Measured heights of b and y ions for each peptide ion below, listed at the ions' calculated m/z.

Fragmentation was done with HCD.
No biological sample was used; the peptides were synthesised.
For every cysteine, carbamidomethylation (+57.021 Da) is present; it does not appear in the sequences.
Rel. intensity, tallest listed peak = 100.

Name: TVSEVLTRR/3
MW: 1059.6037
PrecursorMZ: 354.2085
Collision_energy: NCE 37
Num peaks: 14
175.119 100 y1
201.123 21 b2
216.638 2 y3++
273.180 9 y4++
288.155 1 b3
322.714 35 y5++
331.220 4 y2
387.235 12 y6++
430.751 65 y7++
432.268 15 y3
480.285 5 y8++
545.352 16 y4
644.420 7 y5
773.463 2 y6

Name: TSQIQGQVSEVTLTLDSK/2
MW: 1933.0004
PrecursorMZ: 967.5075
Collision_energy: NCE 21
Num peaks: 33
147.113 4 y1
234.145 17 y2
317.146 48 b3
349.172 31 y3
430.230 65 b4
462.256 31 y4
558.288 52 b5
563.304 70 y5
615.310 11 b6
676.388 21 y6
743.368 26 b7
752.896 12 y14++
777.435 55 y7
809.438 21 y15++
842.437 56 b8
873.468 43 y16++
876.504 20 y8
916.984 5 y17++
929.469 8 b9
1005.546 16 y9
1058.511 8 b10
1092.578 100 y10
1157.580 23 b11
1191.647 48 y11
1258.627 10 b12
1319.705 18 y12
1371.711 20 b13
1376.727 99 y13
1472.759 6 b14
1504.785 66 y14
1585.843 4 b15
1617.869 19 y15
1700.870 6 b16

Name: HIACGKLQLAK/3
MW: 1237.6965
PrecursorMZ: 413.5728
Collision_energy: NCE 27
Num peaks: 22
147.113 82 y1
218.150 38 y2
251.150 68 b2
286.692 4 y5++
322.187 10 b3
331.234 16 y3
334.171 3 b6++
379.250 3 y7++
390.713 17 b7++
454.742 37 b8++
459.266 31 y8++
482.218 12 b4
494.784 100 y9++
511.284 34 b9++
539.240 34 b5
546.803 20 b10++
551.326 54 y10++
572.377 55 y5
667.334 17 b6
757.493 27 y7
780.419 5 b7
917.524 4 y8

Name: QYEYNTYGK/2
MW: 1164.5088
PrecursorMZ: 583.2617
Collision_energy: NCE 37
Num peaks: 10
147.113 31 y1
204.134 100 y2
292.129 6 b2
367.198 69 y3
421.172 4 b3
468.245 41 y4
582.288 37 y5
745.352 35 y6
874.394 20 y7
1037.457 4 y8

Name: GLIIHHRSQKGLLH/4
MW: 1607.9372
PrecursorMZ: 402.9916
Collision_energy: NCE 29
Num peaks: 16
156.077 67 y1
171.113 13 b2
269.161 9 y2
284.197 3 b3
359.209 5 y9+++
404.895 100 y10+++
439.266 5 y4
442.590 50 y11+++
469.780 8 y8++
480.285 73 y12+++
517.979 2 y13+++
538.310 48 y9++
567.361 1 y5
585.846 8 b10++
606.839 36 y10++
663.381 5 y11++

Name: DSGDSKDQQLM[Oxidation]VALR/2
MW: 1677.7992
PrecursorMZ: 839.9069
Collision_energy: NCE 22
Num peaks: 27
175.119 14 y1
203.066 1 b2
288.203 8 y2
359.240 14 y3
375.115 1 b4
458.309 8 y4
462.147 8 b5
590.242 8 b6
605.344 9 y5
609.337 9 y10++
652.853 82 y11++
705.269 13 b7
710.367 5 y12++
718.428 9 y6
738.877 18 y13++
782.393 100 y14++
833.327 8 b8
846.487 11 y7
961.386 5 b9
974.545 14 y8
1074.470 5 b10
1089.572 22 y9
1217.667 3 y10
1221.505 3 b11
1320.574 7 b12
1391.611 3 b13
1504.695 5 b14

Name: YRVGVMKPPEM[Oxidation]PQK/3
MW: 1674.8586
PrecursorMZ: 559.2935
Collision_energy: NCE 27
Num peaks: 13
147.113 10 y1
372.224 7 y3
421.707 100 y7++
466.263 24 b8++
485.755 3 y8++
575.330 17 b5
579.310 7 b10++
652.828 10 b11++
706.370 45 b6
745.355 24 y6
765.384 10 b13++
834.465 59 b7
842.408 45 y7